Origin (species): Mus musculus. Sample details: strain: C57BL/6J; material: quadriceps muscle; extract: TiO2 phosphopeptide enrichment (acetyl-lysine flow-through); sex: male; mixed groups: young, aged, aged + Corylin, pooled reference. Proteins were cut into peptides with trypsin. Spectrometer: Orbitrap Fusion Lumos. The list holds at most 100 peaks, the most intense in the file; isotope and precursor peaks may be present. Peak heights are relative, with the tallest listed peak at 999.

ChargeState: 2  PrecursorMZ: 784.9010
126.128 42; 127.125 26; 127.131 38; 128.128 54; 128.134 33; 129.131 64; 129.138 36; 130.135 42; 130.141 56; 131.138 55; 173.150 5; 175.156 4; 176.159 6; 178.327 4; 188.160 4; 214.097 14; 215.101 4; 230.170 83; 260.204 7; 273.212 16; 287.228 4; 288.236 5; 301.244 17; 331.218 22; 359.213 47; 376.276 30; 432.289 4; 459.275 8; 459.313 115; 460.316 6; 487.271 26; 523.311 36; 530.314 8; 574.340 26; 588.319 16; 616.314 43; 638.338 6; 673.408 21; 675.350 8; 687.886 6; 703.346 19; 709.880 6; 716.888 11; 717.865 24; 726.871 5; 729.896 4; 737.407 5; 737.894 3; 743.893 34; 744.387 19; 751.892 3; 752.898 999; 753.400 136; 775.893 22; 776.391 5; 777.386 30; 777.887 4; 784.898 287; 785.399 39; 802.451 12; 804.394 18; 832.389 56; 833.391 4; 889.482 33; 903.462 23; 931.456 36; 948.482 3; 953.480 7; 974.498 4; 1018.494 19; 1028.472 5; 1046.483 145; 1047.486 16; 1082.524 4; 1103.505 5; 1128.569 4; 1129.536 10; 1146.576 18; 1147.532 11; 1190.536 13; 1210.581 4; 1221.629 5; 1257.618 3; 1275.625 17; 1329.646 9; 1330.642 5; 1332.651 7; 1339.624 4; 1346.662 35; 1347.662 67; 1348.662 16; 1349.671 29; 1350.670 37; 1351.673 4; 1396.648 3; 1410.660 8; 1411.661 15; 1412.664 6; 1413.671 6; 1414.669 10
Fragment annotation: 126.128 is tag reporter; 127.125 is tag reporter; 127.131 is tag reporter; 128.128 is tag reporter; 128.134 is tag reporter; 129.131 is tag reporter; 129.138 is tag reporter; 130.135 is tag reporter; 130.141 is tag reporter; 131.138 is tag reporter; 230.170 is cleaved tag; 331.218 is a1; 359.213 is b1; 376.276 is y1; 459.275 is a2; 459.313 is y2-CH4SO; 460.316 is y2-CH4SO iso1; 487.271 is b2; 523.311 is y2; 574.340 is y3-CH4SO; 588.319 is a3; 616.314 is b3; 638.338 is y3; 673.408 is y4-CH4SO; 675.350 is a4; 703.346 is b4; 737.407 is y4; 752.898 is prec-CH4SO++; 753.400 is prec-CH4SO++ iso1; 775.893 is prec-H2O++; 776.391 is prec-H2O++ iso1; 784.898 is prec++; 785.399 is prec++ iso1; 802.451 is y5-CH4SO; 804.394 is a5; 832.389 is b5; 833.391 is b5 iso1; 889.482 is y6-CH4SO; 903.462 is a6; 931.456 is b6; 953.480 is y6; 1018.494 is a7; 1028.472 is b7-H2O; 1046.483 is b7; 1047.486 is b7 iso1; 1082.524 is y7; 1146.576 is y8-CH4SO; 1210.581 is y8
Peptide: [TMT6plex]-EQESEVDM[Oxidation]K[TMT6plex]
Certainty: 99%
Modified residues: a TMT 6/10/11-plex tag on the N-terminus, oxidation on M8 and a TMT 6/10/11-plex tag on K9; Chemical formula: C59[13C]8H111N13[15N]2O25S; Bond coverage: 8 of 8; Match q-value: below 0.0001; Organism: Mus musculus; Order taken from the database: none